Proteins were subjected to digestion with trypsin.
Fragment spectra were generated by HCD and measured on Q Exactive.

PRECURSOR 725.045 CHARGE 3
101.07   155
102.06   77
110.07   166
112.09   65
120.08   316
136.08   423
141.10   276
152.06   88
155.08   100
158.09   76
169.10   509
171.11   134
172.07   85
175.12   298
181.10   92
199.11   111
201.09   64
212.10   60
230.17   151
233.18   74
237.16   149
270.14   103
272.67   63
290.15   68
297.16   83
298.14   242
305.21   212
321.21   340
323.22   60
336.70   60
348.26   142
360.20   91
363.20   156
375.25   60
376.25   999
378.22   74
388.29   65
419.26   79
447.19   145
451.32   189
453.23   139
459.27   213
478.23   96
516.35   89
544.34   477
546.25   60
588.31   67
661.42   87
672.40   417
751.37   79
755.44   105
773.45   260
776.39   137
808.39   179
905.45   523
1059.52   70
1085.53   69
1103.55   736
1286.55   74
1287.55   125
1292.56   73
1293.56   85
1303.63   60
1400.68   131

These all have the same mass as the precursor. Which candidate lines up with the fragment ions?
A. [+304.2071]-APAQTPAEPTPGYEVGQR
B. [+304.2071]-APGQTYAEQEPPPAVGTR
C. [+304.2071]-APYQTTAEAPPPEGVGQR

The peptide is [+304.2071]-APAQTPAEPTPGYEVGQR (A). b and y ions matched in the spectrum: 15 for A, 2 for B and 4 for C.

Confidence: 99%
Peaks accounted for: imm Q (101.07) | imm E (102.06) | imm R-17 (112.09) | imm Y (136.08) | internal-PA-28 (141.10) | internal-PG (155.08) | y1-17 (158.09) | internal-PA (169.10) | internal-TP-28 (171.11) | y1 (175.12) | internal-TP-18 (181.10) | internal-TP (199.11) | internal-AE (201.09) | internal-TPA (270.14) | internal-PAQ (297.16) | internal-PAE (298.14) | whole tag (305.21) | a1 (348.26) | y3 (360.20) | b1 (376.25) | internal-PGYE (447.19) | y8^2 (453.23) | y4 (459.27) | a3 (516.35) | b3 (544.34) | internal-PGYEV (546.25) | y5 (588.31) | b4 (672.40) | y6 (751.37) | b5-18 (755.44) | b5 (773.45) | y7 (808.39) | y8 (905.45) | y10-18 (1085.53) | y10 (1103.55) | y12 (1303.63) | y13 (1400.68)